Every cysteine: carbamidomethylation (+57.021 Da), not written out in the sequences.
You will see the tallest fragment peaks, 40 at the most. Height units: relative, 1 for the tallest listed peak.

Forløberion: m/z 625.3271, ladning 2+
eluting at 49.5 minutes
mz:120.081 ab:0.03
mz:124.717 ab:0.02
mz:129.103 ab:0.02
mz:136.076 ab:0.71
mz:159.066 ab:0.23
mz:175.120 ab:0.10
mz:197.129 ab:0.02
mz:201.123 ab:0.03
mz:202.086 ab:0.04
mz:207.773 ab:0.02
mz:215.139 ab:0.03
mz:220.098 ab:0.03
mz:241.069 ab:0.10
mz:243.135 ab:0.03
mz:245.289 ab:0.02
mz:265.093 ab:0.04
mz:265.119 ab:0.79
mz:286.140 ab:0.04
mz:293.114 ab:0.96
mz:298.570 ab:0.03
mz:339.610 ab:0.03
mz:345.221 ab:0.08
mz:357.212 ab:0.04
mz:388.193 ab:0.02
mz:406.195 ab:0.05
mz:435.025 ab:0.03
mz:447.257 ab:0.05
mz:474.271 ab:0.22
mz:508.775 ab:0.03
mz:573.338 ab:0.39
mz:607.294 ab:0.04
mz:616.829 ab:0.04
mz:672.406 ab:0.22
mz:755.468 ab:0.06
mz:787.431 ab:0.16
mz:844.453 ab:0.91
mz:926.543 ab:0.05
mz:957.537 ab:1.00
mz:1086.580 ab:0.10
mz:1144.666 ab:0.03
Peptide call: YELGDVVEAVR - confident, 99%
Elemental formula: C55H88N14O19
Precursor error: +3.7 ppm
Share of listed intensity explained: 85%
Bonds covered: 9 of 10
Protein match: E3 ubiquitin-protein ligase RNF31 (RNF31, Q96EP0)
Species: Homo sapiens
Ions assigned: imm Y = 136.08, y1 = 175.12, internal-EL-CO = 215.14, internal-EL = 243.14, a2 = 265.12, internal-LGD = 286.14, b2 = 293.11, y3 = 345.22, b3 = 406.20, y4 = 474.27, y5 = 573.34, y6 = 672.41, y7 = 787.43, y8 = 844.45, y9 = 957.54, y10 = 1086.58

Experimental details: Sample origin: Homo sapiens. MS2 fragmentation method: HCD.